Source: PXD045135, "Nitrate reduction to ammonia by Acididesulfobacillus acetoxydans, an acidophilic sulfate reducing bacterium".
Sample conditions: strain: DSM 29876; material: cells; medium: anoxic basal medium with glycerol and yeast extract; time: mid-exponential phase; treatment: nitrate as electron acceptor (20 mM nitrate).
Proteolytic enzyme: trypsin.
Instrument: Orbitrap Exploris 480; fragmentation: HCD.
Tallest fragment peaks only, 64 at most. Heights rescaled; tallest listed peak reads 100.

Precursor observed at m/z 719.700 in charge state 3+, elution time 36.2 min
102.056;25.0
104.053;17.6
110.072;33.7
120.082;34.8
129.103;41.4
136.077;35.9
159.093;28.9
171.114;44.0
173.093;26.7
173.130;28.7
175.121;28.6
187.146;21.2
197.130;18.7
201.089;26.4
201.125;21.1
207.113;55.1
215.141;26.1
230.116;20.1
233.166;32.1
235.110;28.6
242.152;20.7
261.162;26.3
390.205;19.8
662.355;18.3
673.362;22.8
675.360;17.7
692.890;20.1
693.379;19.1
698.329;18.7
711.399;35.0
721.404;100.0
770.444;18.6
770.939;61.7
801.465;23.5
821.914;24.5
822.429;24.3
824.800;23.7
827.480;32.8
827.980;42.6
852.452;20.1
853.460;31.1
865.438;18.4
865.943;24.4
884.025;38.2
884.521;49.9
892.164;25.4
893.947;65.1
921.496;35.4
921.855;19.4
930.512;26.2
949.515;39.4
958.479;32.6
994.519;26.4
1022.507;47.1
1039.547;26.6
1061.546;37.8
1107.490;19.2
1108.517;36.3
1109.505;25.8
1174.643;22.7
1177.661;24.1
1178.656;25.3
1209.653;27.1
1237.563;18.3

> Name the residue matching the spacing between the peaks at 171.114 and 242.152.
It works out to 71.038, which fits alanine (A) (residue mass 71.037).

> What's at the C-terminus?
Arginine (R).

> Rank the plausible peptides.
LGAEGSGFTYLMEKLQQER
P(correct): 0.99

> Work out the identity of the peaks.
102.056 [Imm-E], 104.053 [Imm-M], 120.082 [Imm-F], 136.077 [Imm-Y], 171.114 [b2], 175.121 [y1], 242.152 [b3], 673.362 [y5], 801.465 [y6], 821.914 [y13²⁺], 865.438 [y14²⁺], 865.943 [y14²⁺ M+1], 893.947 [y15²⁺], 930.512 [y7], 958.479 [y16²⁺], 1022.507 [y18²⁺], 1061.546 [y8], 1174.643 [y9]

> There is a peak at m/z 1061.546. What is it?
m/z 1061.546 corresponds to y8, i.e. the last 8 residues (MEKLQQER), charge 1+.

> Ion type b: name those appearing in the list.
b2 and b3.

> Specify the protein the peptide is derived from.
Acyl-CoA dehydrogenase/oxidase C-terminal (DEACI_1946, A0A8S0WFR7), residues 223 to 241.

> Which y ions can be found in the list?
y1, y5, y6, y7, y8, y9, y13, y14, y15, y16 and y18.